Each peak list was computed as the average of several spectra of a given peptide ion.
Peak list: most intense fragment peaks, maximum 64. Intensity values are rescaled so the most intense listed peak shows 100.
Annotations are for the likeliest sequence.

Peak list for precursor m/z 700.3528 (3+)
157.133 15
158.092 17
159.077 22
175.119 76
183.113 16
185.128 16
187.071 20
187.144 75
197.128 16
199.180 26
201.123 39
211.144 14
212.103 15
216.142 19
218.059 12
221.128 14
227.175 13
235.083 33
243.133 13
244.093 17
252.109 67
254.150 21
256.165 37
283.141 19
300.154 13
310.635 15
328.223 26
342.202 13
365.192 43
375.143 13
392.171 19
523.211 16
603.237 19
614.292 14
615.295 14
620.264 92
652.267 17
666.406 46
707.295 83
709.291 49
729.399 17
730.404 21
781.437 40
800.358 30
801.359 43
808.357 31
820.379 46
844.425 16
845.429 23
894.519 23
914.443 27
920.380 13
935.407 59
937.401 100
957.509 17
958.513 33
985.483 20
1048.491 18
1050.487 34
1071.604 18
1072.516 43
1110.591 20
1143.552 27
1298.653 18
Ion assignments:
- y1, 175.12
- y6, 666.41
- y7, 781.44
- y8, 894.52
- y10, 1110.59
- y12, 1298.65
- b2, 187.07
- b3, 300.15
- y1-NH3, 158.09
- a2, 159.08
Top hit: ADITGETLGMSELN[Deamidated]GHALIR
Probability: 0.90
Could also be: none
PTMs: deamidation on N14
Matched intensity: 16%

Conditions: The sample was sourced from Escherichia coli. The data were collected using HCD fragmentation.